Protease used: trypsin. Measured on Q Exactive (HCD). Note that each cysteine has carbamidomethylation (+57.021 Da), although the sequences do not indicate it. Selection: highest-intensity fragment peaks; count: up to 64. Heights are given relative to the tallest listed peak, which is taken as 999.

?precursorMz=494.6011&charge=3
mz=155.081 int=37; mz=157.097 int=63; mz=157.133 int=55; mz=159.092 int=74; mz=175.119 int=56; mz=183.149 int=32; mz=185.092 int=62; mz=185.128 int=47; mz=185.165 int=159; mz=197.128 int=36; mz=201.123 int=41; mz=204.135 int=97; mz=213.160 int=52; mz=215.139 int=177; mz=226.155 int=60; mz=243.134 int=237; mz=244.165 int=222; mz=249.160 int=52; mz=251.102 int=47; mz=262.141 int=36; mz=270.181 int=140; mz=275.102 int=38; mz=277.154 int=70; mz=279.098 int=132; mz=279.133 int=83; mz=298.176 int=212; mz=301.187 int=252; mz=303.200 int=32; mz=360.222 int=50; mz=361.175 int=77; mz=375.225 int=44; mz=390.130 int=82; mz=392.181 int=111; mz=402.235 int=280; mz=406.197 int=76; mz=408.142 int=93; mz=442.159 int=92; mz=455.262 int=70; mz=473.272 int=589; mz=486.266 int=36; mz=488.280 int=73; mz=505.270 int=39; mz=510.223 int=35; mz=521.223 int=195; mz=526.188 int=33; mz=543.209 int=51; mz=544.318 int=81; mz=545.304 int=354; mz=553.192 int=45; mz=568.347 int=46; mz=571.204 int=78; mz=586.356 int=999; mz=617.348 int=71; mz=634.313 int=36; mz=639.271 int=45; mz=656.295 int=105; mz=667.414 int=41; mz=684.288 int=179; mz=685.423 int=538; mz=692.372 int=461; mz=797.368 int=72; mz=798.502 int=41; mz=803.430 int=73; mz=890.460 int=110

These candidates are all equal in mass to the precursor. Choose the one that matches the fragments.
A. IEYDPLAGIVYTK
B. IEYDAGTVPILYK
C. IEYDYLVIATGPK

C

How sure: 0.99
Identified fragments:
- y2, 244.17
- y3, 301.19
- y4, 402.24
- y5, 473.27
- y6, 586.36
- y7, 685.42
- y8, 798.50
- b2, 243.13
- b3, 406.20
- b4, 521.22
- b5, 684.29
- b6, 797.37
- y2-H2O, 226.16
- y5-H2O, 455.26
- y6-H2O, 568.35
- y7-H2O, 667.41
- a2, 215.14
- a5, 656.30
- internal GP, 155.08
- internal IA-CO, 157.13
- internal IA, 185.13
- internal LV-CO, 185.17
- internal LV, 213.16
- internal YL-CO, 249.16
- internal YD-CO, 251.10
- internal YL, 277.15
- internal YD, 279.10
- internal EYD-H2O, 390.13
- internal DYL, 392.18
- internal EYD, 408.14
- internal YDY, 442.16
- internal EYDY, 571.20